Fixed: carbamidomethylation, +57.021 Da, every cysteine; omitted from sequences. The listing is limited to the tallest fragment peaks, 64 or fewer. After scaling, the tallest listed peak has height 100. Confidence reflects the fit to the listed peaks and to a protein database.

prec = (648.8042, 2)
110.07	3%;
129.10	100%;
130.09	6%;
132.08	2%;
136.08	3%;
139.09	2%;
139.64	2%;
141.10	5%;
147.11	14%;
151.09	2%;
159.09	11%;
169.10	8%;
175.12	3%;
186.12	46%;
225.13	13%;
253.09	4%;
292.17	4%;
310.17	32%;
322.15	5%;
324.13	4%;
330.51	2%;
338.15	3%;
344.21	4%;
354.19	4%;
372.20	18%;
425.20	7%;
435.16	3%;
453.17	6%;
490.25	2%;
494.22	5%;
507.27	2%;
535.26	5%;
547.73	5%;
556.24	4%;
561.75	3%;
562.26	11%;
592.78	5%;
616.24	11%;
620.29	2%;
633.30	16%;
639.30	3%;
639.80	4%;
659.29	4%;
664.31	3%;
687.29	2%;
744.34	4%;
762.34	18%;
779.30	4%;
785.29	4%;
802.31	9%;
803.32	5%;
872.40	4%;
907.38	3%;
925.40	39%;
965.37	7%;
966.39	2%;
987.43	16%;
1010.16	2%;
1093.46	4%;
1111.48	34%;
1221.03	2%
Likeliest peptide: GKWYEAHDYK
How sure: 99%
Mods: none
Elemental formula: C61H81N15O17
Calculated monoisotopic mass: 1295.5935 Da
Precursor error: +0.3 ppm
Intensity explained: 80%
Cleavages seen: 9 of 9
Taxon: Bacillus atrophaeus
Measured neutral mass: 1295.594 Da
Annotated peaks:
mz,ion
110.07,imm H
129.10,y1-H2O
130.09,y1-NH3
136.08,imm Y
147.11,y1
159.09,imm W
169.10,b2-NH3
186.12,b2
253.09,int(HD)
292.17,y2-H2O
310.17,y2
324.13,int(AHD)
344.21,a3
354.19,b3-H2O
372.20,b3
425.20,y3
453.17,int(EAHD)
494.22,b8 2+
507.27,a4
535.26,b4
547.73,y8-NH3 2+
556.24,y8 2+
562.26,y4
620.29,y9 2+
633.30,y5
639.80,parent-H2O 2+
664.31,b5
762.34,y6
872.40,b7
925.40,y7
987.43,b8
1093.46,y8-H2O
1111.48,y8

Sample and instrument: Species: Bacillus atrophaeus ATCC 9372. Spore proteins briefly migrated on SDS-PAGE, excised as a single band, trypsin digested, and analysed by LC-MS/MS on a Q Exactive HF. The sample: strain: ATCC 9372; material: spores; extract: SDS-PAGE single band, trypsin digest. The peptides come from proteins digested with trypsin. Which instrument? Q Exactive HF.